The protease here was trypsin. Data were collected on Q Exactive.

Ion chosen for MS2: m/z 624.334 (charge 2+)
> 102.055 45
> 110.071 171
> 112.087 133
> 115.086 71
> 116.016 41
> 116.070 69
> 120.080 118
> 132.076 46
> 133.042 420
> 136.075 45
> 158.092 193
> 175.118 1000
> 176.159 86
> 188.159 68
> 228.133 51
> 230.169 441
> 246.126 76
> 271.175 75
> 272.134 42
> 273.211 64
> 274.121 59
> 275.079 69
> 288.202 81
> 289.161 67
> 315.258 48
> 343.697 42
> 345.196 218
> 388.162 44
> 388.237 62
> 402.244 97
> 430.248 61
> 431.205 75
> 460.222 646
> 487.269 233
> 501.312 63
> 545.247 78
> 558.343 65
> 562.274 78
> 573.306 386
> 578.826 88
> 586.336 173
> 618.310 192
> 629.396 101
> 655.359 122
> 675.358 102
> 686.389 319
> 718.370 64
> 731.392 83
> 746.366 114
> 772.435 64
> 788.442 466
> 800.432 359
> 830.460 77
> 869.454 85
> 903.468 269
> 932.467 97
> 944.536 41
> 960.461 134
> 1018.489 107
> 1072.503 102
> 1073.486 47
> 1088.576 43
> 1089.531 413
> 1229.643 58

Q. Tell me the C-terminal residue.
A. Arginine, symbol R.

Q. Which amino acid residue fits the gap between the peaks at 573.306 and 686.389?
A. They sit 113.083 apart, and that matches leucine or isoleucine (L/I) (residue mass 113.084).

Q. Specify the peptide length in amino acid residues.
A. It contains 8 residues.

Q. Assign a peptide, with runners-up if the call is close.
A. [+229.1629]-DDILNC[+57.0215]LR
ID confidence: 0.99

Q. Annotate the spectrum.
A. y1+ (175.12), b2+ (460.22), y6+ (788.44), whole tag (230.17), imm(C(cam)) (133.04), b3+ (573.31), b5+ (800.43), b4+ (686.39), y7+ (903.47), b1+ (345.20), y1-NH3+ (158.09), b6+ (960.46), imm(R-NH3) (112.09), y5+ (675.36), a6+ (932.47), y2+ (288.20), y4-NH3+ (545.25), y4+ (562.27), internal C[+57.0215]L-CO (246.13), y3-NH3+ (431.21), y2-NH3+ (271.18), internal NC[+57.0215] (275.08), a5+ (772.44), internal C[+57.0215]L (274.12), internal LN (228.13), internal LNC[+57.0215] (388.16)

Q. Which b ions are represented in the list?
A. b1, b2, b3, b4, b5 and b6.

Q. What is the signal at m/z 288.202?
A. m/z 288.202 is labelled y2+, which refers to the last 2 residues (LR), charge 1+.

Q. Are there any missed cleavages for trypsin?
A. None.